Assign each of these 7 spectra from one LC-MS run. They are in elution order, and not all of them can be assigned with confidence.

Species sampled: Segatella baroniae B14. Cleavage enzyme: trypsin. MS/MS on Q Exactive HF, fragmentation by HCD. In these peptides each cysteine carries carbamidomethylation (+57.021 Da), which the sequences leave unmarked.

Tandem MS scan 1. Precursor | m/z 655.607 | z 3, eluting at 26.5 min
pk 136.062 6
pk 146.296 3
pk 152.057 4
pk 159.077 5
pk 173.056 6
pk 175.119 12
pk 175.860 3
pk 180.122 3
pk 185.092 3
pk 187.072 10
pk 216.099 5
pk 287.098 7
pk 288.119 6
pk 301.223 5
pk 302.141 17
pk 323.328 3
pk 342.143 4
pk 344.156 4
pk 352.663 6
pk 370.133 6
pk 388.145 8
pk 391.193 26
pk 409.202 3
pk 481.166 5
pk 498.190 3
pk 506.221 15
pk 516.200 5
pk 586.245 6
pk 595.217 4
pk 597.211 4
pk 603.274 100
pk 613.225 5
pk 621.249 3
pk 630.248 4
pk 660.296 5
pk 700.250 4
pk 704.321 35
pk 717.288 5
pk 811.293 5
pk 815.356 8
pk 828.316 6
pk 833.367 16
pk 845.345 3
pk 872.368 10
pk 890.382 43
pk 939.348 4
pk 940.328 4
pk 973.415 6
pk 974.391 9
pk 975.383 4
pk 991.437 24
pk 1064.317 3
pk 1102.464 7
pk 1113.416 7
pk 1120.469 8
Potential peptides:
* N[Deamidated]GNTQNSQETGETPDSER (confidence 95%)
Organism: Segatella baroniae
Annotated peaks:
pk 136.062 6 [unknown]
pk 146.296 3 [unknown]
pk 152.057 4 [unknown]
pk 159.077 5 [internal-TG]
pk 173.056 6 [b2]
pk 175.119 12 [y1]
pk 175.860 3 [unknown]
pk 180.122 3 [unknown]
pk 185.092 3 [unknown]
pk 187.072 10 [internal-GE]
pk 216.099 5 [internal-NT]
pk 287.098 7 [b3]
pk 288.119 6 [internal-ETG]
pk 301.223 5 [unknown]
pk 302.141 17 [y5 2+]
pk 323.328 3 [unknown]
pk 342.143 4 [unknown]
pk 344.156 4 [y6-NH3 2+]
pk 352.663 6 [y6 2+]
pk 370.133 6 [b4-H2O]
pk 388.145 8 [b4]
pk 391.193 26 [y3]
pk 409.202 3 [unknown]
pk 481.166 5 [unknown]
pk 498.190 3 [b5-H2O]
pk 506.221 15 [y4]
pk 516.200 5 [b5]
pk 586.245 6 [y5-NH3]
pk 595.217 4 [unknown]
pk 597.211 4 [unknown]
pk 603.274 100 [y5]
pk 613.225 5 [b6-NH3]
pk 621.249 3 [unknown]
pk 630.248 4 [b6]
pk 660.296 5 [unknown]
pk 700.250 4 [b7-NH3]
pk 704.321 35 [y6]
pk 717.288 5 [b7]
pk 811.293 5 [unknown]
pk 815.356 8 [y7-H2O]
pk 828.316 6 [b8-NH3]
pk 833.367 16 [y7]
pk 845.345 3 [b8]
pk 872.368 10 [y8-H2O]
pk 890.382 43 [y8]
pk 939.348 4 [unknown]
pk 940.328 4 [unknown]
pk 973.415 6 [y9-H2O]
pk 974.391 9 [b9]
pk 975.383 4 [unknown]
pk 991.437 24 [y9]
pk 1064.317 3 [unknown]
pk 1102.464 7 [y10-H2O]
pk 1113.416 7 [unknown]
pk 1120.469 8 [y10]

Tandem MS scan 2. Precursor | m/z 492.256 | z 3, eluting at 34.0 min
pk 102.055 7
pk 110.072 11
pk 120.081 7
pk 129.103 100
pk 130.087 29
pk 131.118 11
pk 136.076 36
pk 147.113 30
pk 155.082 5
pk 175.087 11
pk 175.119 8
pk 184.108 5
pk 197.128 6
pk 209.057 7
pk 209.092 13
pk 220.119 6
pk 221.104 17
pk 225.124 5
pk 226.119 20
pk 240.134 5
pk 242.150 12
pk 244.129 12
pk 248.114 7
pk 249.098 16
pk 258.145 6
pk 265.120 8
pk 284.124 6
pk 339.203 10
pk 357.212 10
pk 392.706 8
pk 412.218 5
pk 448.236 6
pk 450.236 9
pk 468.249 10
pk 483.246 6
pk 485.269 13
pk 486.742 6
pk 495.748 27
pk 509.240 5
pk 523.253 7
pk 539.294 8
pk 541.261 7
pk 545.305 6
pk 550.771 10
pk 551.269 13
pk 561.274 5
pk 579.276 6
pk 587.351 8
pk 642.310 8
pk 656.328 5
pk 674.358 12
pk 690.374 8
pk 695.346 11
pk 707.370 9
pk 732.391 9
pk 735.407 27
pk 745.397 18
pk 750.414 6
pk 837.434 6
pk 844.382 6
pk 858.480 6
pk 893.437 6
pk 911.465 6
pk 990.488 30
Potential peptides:
* DKLQPGEKETW[Oxidation]K (confidence 75%)
* other (confidence 25%)
Annotated peaks:
pk 102.055 7 [immonium E]
pk 110.072 11 [unknown]
pk 120.081 7 [unknown]
pk 129.103 100 [y1-H2O]
pk 130.087 29 [y1-NH3]
pk 131.118 11 [unknown]
pk 136.076 36 [unknown]
pk 147.113 30 [y1]
pk 155.082 5 [unknown]
pk 175.087 11 [unknown]
pk 175.119 8 [unknown]
pk 184.108 5 [unknown]
pk 197.128 6 [unknown]
pk 209.057 7 [unknown]
pk 209.092 13 [unknown]
pk 220.119 6 [unknown]
pk 221.104 17 [unknown]
pk 225.124 5 [unknown]
pk 226.119 20 [b2-H2O]
pk 240.134 5 [unknown]
pk 242.150 12 [unknown]
pk 244.129 12 [b2]
pk 248.114 7 [unknown]
pk 249.098 16 [unknown]
pk 258.145 6 [unknown]
pk 265.120 8 [unknown]
pk 284.124 6 [internal-PGE]
pk 339.203 10 [b3-H2O]
pk 357.212 10 [b3]
pk 392.706 8 [unknown]
pk 412.218 5 [internal-PGEK]
pk 448.236 6 [unknown]
pk 450.236 9 [y3]
pk 468.249 10 [b4-NH3]
pk 483.246 6 [unknown]
pk 485.269 13 [b4]
pk 486.742 6 [y8-H2O 2+]
pk 495.748 27 [y8 2+]
pk 509.240 5 [unknown]
pk 523.253 7 [unknown]
pk 539.294 8 [unknown]
pk 541.261 7 [internal-PGEKE]
pk 545.305 6 [unknown]
pk 550.771 10 [y9-H2O 2+]
pk 551.269 13 [y9-NH3 2+]
pk 561.274 5 [unknown]
pk 579.276 6 [y4]
pk 587.351 8 [unknown]
pk 642.310 8 [internal-PGEKET]
pk 656.328 5 [unknown]
pk 674.358 12 [unknown]
pk 690.374 8 [unknown]
pk 695.346 11 [unknown]
pk 707.370 9 [y5]
pk 732.391 9 [unknown]
pk 735.407 27 [unknown]
pk 745.397 18 [unknown]
pk 750.414 6 [unknown]
pk 837.434 6 [unknown]
pk 844.382 6 [unknown]
pk 858.480 6 [unknown]
pk 893.437 6 [y7]
pk 911.465 6 [unknown]
pk 990.488 30 [y8]

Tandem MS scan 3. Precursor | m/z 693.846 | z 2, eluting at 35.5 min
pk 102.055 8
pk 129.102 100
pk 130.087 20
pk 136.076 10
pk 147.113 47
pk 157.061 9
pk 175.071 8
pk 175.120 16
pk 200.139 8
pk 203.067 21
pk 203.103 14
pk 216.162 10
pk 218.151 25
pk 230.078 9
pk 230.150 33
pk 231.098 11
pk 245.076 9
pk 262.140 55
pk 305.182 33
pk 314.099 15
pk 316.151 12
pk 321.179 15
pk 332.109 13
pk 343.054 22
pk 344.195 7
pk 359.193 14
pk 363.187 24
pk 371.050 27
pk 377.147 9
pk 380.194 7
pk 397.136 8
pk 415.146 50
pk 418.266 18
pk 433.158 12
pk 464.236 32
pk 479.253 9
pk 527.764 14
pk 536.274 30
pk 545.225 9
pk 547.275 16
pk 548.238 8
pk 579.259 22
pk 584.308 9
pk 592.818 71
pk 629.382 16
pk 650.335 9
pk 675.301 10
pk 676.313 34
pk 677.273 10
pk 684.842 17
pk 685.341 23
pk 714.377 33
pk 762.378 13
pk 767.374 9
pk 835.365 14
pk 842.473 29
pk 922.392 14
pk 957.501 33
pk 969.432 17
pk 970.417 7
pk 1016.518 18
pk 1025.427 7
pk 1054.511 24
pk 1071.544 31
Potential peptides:
* SDLNDKD[Dehydrated]AQLSAK (confidence 85%)
* other (confidence 15%)
Organism: Segatella baroniae
Annotated peaks:
pk 102.055 8 [unknown]
pk 129.102 100 [y1-H2O]
pk 130.087 20 [y1-NH3]
pk 136.076 10 [unknown]
pk 147.113 47 [y1]
pk 157.061 9 [unknown]
pk 175.071 8 [a2]
pk 175.120 16 [unknown]
pk 200.139 8 [y2-H2O]
pk 203.067 21 [b2]
pk 203.103 14 [unknown]
pk 216.162 10 [unknown]
pk 218.151 25 [y2]
pk 230.078 9 [internal-ND]
pk 230.150 33 [unknown]
pk 231.098 11 [unknown]
pk 245.076 9 [unknown]
pk 262.140 55 [unknown]
pk 305.182 33 [y3]
pk 314.099 15 [unknown]
pk 316.151 12 [b3]
pk 321.179 15 [unknown]
pk 332.109 13 [unknown]
pk 343.054 22 [unknown]
pk 344.195 7 [unknown]
pk 359.193 14 [unknown]
pk 363.187 24 [unknown]
pk 371.050 27 [unknown]
pk 377.147 9 [unknown]
pk 380.194 7 [unknown]
pk 397.136 8 [unknown]
pk 415.146 50 [unknown]
pk 418.266 18 [y4]
pk 433.158 12 [unknown]
pk 464.236 32 [unknown]
pk 479.253 9 [y9 2+]
pk 527.764 14 [y10-NH3 2+]
pk 536.274 30 [y10 2+]
pk 545.225 9 [b5]
pk 547.275 16 [unknown]
pk 548.238 8 [unknown]
pk 579.259 22 [unknown]
pk 584.308 9 [y11-NH3 2+]
pk 592.818 71 [y11 2+]
pk 629.382 16 [unknown]
pk 650.335 9 [y12 2+]
pk 675.301 10 [unknown]
pk 676.313 34 [unknown]
pk 677.273 10 [unknown]
pk 684.842 17 [prec-H2O 2+]
pk 685.341 23 [prec-NH3 2+]
pk 714.377 33 [y7]
pk 762.378 13 [unknown]
pk 767.374 9 [unknown]
pk 835.365 14 [unknown]
pk 842.473 29 [y8]
pk 922.392 14 [unknown]
pk 957.501 33 [y9]
pk 969.432 17 [b9]
pk 970.417 7 [unknown]
pk 1016.518 18 [unknown]
pk 1025.427 7 [unknown]
pk 1054.511 24 [y10-NH3]
pk 1071.544 31 [y10]

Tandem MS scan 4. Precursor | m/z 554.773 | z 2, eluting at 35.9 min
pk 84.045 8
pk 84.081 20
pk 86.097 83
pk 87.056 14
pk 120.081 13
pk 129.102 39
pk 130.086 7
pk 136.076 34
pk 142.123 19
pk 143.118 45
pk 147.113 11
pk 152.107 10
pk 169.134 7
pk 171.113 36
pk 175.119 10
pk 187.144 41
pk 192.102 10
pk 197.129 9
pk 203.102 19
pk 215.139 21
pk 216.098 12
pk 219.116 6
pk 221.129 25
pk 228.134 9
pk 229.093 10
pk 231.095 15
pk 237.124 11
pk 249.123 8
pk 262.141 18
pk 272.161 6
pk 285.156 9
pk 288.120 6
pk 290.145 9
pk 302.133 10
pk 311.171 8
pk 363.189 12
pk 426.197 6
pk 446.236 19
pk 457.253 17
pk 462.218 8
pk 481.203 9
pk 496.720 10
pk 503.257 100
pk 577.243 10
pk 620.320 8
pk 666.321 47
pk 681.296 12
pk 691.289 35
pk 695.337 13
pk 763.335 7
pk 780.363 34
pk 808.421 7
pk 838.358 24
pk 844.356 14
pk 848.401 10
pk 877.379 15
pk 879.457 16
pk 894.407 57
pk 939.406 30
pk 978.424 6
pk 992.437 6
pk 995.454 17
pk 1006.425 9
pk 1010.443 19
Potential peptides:
* LTNNYGGVS[Formyl]R (confidence 90%)
Organism: Segatella baroniae
Annotated peaks:
pk 84.045 8 [unknown]
pk 84.081 20 [unknown]
pk 86.097 83 [immonium L/I]
pk 87.056 14 [immonium N]
pk 120.081 13 [unknown]
pk 129.102 39 [unknown]
pk 130.086 7 [unknown]
pk 136.076 34 [immonium Y]
pk 142.123 19 [unknown]
pk 143.118 45 [unknown]
pk 147.113 11 [unknown]
pk 152.107 10 [unknown]
pk 169.134 7 [unknown]
pk 171.113 36 [unknown]
pk 175.119 10 [y1]
pk 187.144 41 [a2]
pk 192.102 10 [unknown]
pk 197.129 9 [b2-H2O]
pk 203.102 19 [unknown]
pk 215.139 21 [b2]
pk 216.098 12 [internal-TN]
pk 219.116 6 [unknown]
pk 221.129 25 [unknown]
pk 228.134 9 [unknown]
pk 229.093 10 [internal-NN]
pk 231.095 15 [unknown]
pk 237.124 11 [unknown]
pk 249.123 8 [unknown]
pk 262.141 18 [unknown]
pk 272.161 6 [unknown]
pk 285.156 9 [unknown]
pk 288.120 6 [unknown]
pk 290.145 9 [y2]
pk 302.133 10 [unknown]
pk 311.171 8 [b3-H2O]
pk 363.189 12 [unknown]
pk 426.197 6 [b4-NH3]
pk 446.236 19 [y4]
pk 457.253 17 [unknown]
pk 462.218 8 [unknown]
pk 481.203 9 [unknown]
pk 496.720 10 [unknown]
pk 503.257 100 [y5]
pk 577.243 10 [unknown]
pk 620.320 8 [unknown]
pk 666.321 47 [y6]
pk 681.296 12 [unknown]
pk 691.289 35 [unknown]
pk 695.337 13 [unknown]
pk 763.335 7 [y7-NH3]
pk 780.363 34 [y7]
pk 808.421 7 [unknown]
pk 838.358 24 [unknown]
pk 844.356 14 [unknown]
pk 848.401 10 [unknown]
pk 877.379 15 [y8-NH3]
pk 879.457 16 [unknown]
pk 894.407 57 [y8]
pk 939.406 30 [unknown]
pk 978.424 6 [y9-NH3]
pk 992.437 6 [unknown]
pk 995.454 17 [y9]
pk 1006.425 9 [unknown]
pk 1010.443 19 [unknown]

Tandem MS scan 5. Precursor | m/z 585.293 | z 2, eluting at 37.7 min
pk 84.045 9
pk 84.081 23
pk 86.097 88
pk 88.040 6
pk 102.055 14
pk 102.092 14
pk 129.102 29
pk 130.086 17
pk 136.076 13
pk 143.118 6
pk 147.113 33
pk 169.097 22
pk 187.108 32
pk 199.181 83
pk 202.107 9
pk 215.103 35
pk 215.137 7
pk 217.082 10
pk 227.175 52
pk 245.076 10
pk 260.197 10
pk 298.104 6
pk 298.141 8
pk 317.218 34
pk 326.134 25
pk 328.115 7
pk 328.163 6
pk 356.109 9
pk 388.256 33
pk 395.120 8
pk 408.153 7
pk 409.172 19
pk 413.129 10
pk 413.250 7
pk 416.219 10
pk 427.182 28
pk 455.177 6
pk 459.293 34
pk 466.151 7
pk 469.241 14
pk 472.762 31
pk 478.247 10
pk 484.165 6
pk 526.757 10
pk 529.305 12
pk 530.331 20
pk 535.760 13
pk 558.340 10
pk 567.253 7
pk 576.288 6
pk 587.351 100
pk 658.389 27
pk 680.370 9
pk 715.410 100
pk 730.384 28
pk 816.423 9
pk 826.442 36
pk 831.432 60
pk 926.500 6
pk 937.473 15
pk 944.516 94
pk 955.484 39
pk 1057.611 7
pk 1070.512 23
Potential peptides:
* VDEE[Dehydrated]GAGAAAGLK (confidence 55%)
* VDE[Dehydrated]EGAGAAAGLK (confidence 30%)
Organism: Segatella baroniae
Annotated peaks (first sequence):
pk 84.045 9 [immonium E-H2O]
pk 84.081 23 [immonium K-NH3]
pk 86.097 88 [immonium L/I]
pk 88.040 6 [immonium D]
pk 102.055 14 [immonium E]
pk 102.092 14 [unknown]
pk 129.102 29 [y1-H2O]
pk 130.086 17 [y1-NH3]
pk 136.076 13 [unknown]
pk 143.118 6 [unknown]
pk 147.113 33 [y1]
pk 169.097 22 [unknown]
pk 187.108 32 [a2]
pk 199.181 83 [unknown]
pk 202.107 9 [unknown]
pk 215.103 35 [b2]
pk 215.137 7 [unknown]
pk 217.082 10 [internal-DE-CO]
pk 227.175 52 [unknown]
pk 245.076 10 [internal-DE]
pk 260.197 10 [y2]
pk 298.104 6 [internal-EE[Dehydrated]G]
pk 298.141 8 [unknown]
pk 317.218 34 [y3]
pk 326.134 25 [b3-H2O]
pk 328.115 7 [unknown]
pk 328.163 6 [unknown]
pk 356.109 9 [internal-DEE[Dehydrated]]
pk 388.256 33 [y4]
pk 395.120 8 [unknown]
pk 408.153 7 [unknown]
pk 409.172 19 [unknown]
pk 413.129 10 [internal-DEE[Dehydrated]G]
pk 413.250 7 [unknown]
pk 416.219 10 [unknown]
pk 427.182 28 [a4]
pk 455.177 6 [b4]
pk 459.293 34 [y5]
pk 466.151 7 [unknown]
pk 469.241 14 [y11-H2O 2+]
pk 472.762 31 [unknown]
pk 478.247 10 [y11 2+]
pk 484.165 6 [unknown]
pk 526.757 10 [y12-H2O 2+]
pk 529.305 12 [unknown]
pk 530.331 20 [y6]
pk 535.760 13 [y12 2+]
pk 558.340 10 [unknown]
pk 567.253 7 [unknown]
pk 576.288 6 [prec-H2O 2+]
pk 587.351 100 [y7]
pk 658.389 27 [y8]
pk 680.370 9 [unknown]
pk 715.410 100 [y9]
pk 730.384 28 [unknown]
pk 816.423 9 [unknown]
pk 826.442 36 [y10]
pk 831.432 60 [unknown]
pk 926.500 6 [unknown]
pk 937.473 15 [y11-H2O]
pk 944.516 94 [unknown]
pk 955.484 39 [y11]
pk 1057.611 7 [unknown]
pk 1070.512 23 [y12]

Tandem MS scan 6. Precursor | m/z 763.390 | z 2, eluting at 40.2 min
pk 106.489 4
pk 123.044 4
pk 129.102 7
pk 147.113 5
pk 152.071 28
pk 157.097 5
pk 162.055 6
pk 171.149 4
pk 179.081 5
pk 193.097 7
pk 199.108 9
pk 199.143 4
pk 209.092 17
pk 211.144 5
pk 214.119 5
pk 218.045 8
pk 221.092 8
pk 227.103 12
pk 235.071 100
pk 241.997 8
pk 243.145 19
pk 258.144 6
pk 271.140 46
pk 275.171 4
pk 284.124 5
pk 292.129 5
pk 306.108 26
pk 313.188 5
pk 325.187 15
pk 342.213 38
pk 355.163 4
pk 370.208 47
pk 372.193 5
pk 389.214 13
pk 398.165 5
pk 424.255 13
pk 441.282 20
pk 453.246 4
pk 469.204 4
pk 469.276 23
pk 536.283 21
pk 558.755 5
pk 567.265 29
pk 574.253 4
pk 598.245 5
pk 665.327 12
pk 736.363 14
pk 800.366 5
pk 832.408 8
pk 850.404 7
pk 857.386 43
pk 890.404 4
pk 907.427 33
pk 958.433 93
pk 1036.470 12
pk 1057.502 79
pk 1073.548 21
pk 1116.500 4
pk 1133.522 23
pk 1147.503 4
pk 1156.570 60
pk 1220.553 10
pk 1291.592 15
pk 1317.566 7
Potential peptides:
* VGGGVVVTGDGAT[Dehydrated]GNAGR (confidence 20%)
* VGGGVVVTGD[Dehydrated]GATGNAGR (confidence 15%)
* other (confidence 65%)
Annotated peaks (first sequence):
pk 106.489 4 [unknown]
pk 123.044 4 [unknown]
pk 129.102 7 [a2]
pk 147.113 5 [unknown]
pk 152.071 28 [unknown]
pk 157.097 5 [b2]
pk 162.055 6 [unknown]
pk 171.149 4 [unknown]
pk 179.081 5 [unknown]
pk 193.097 7 [unknown]
pk 199.108 9 [unknown]
pk 199.143 4 [unknown]
pk 209.092 17 [unknown]
pk 211.144 5 [unknown]
pk 214.119 5 [b3]
pk 218.045 8 [unknown]
pk 221.092 8 [unknown]
pk 227.103 12 [unknown]
pk 235.071 100 [unknown]
pk 241.997 8 [unknown]
pk 243.145 19 [a4]
pk 258.144 6 [internal-VTG]
pk 271.140 46 [b4]
pk 275.171 4 [unknown]
pk 284.124 5 [unknown]
pk 292.129 5 [unknown]
pk 306.108 26 [unknown]
pk 313.188 5 [internal-GGVV]
pk 325.187 15 [unknown]
pk 342.213 38 [a5]
pk 355.163 4 [unknown]
pk 370.208 47 [b5]
pk 372.193 5 [unknown]
pk 389.214 13 [unknown]
pk 398.165 5 [unknown]
pk 424.255 13 [unknown]
pk 441.282 20 [a6]
pk 453.246 4 [unknown]
pk 469.204 4 [unknown]
pk 469.276 23 [b6]
pk 536.283 21 [unknown]
pk 558.755 5 [unknown]
pk 567.265 29 [unknown]
pk 574.253 4 [unknown]
pk 598.245 5 [unknown]
pk 665.327 12 [unknown]
pk 736.363 14 [unknown]
pk 800.366 5 [y9]
pk 832.408 8 [unknown]
pk 850.404 7 [unknown]
pk 857.386 43 [y10]
pk 890.404 4 [unknown]
pk 907.427 33 [unknown]
pk 958.433 93 [y11]
pk 1036.470 12 [unknown]
pk 1057.502 79 [y12]
pk 1073.548 21 [unknown]
pk 1116.500 4 [unknown]
pk 1133.522 23 [unknown]
pk 1147.503 4 [unknown]
pk 1156.570 60 [y13]
pk 1220.553 10 [unknown]
pk 1291.592 15 [unknown]
pk 1317.566 7 [unknown]

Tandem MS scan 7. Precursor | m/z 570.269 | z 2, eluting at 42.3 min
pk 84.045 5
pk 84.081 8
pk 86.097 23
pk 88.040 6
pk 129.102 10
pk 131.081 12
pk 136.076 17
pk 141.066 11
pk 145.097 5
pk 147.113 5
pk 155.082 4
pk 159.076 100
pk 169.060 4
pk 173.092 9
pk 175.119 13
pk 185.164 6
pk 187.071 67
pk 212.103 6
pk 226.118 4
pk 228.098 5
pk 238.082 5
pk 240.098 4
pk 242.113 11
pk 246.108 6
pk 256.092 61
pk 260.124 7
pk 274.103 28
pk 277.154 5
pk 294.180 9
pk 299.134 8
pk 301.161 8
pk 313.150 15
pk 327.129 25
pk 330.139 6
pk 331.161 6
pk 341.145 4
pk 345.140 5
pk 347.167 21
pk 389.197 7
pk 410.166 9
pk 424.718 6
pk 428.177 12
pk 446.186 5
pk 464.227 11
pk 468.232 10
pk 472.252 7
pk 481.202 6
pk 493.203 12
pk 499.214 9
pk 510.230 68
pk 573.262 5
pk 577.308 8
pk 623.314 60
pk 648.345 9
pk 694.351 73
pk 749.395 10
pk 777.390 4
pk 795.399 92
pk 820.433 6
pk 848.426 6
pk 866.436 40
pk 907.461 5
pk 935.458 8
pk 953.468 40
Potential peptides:
* DASATAIYGS[Formyl]R (confidence 90%)
Annotated peaks:
pk 84.045 5 [unknown]
pk 84.081 8 [unknown]
pk 86.097 23 [immonium L/I]
pk 88.040 6 [a1]
pk 129.102 10 [unknown]
pk 131.081 12 [unknown]
pk 136.076 17 [immonium Y]
pk 141.066 11 [unknown]
pk 145.097 5 [internal-AT-CO]
pk 147.113 5 [unknown]
pk 155.082 4 [internal-AT-H2O]
pk 159.076 100 [a2]
pk 169.060 4 [b2-H2O]
pk 173.092 9 [internal-AT]
pk 175.119 13 [y1]
pk 185.164 6 [unknown]
pk 187.071 67 [b2]
pk 212.103 6 [unknown]
pk 226.118 4 [unknown]
pk 228.098 5 [unknown]
pk 238.082 5 [unknown]
pk 240.098 4 [unknown]
pk 242.113 11 [internal-SAT-H2O]
pk 246.108 6 [a3]
pk 256.092 61 [b3-H2O]
pk 260.124 7 [internal-SAT]
pk 274.103 28 [b3]
pk 277.154 5 [internal-IY]
pk 294.180 9 [unknown]
pk 299.134 8 [unknown]
pk 301.161 8 [unknown]
pk 313.150 15 [unknown]
pk 327.129 25 [b4-H2O]
pk 330.139 6 [y3-NH3]
pk 331.161 6 [internal-ASAT]
pk 341.145 4 [unknown]
pk 345.140 5 [b4]
pk 347.167 21 [y3]
pk 389.197 7 [y7-H2O 2+]
pk 410.166 9 [unknown]
pk 424.718 6 [y8-H2O 2+]
pk 428.177 12 [b5-H2O]
pk 446.186 5 [b5]
pk 464.227 11 [unknown]
pk 468.232 10 [y9-H2O 2+]
pk 472.252 7 [unknown]
pk 481.202 6 [unknown]
pk 493.203 12 [y4-NH3]
pk 499.214 9 [b6-H2O]
pk 510.230 68 [y4]
pk 573.262 5 [unknown]
pk 577.308 8 [unknown]
pk 623.314 60 [y5]
pk 648.345 9 [unknown]
pk 694.351 73 [y6]
pk 749.395 10 [unknown]
pk 777.390 4 [y7-H2O]
pk 795.399 92 [y7]
pk 820.433 6 [unknown]
pk 848.426 6 [y8-H2O]
pk 866.436 40 [y8]
pk 907.461 5 [unknown]
pk 935.458 8 [y9-H2O]
pk 953.468 40 [y9]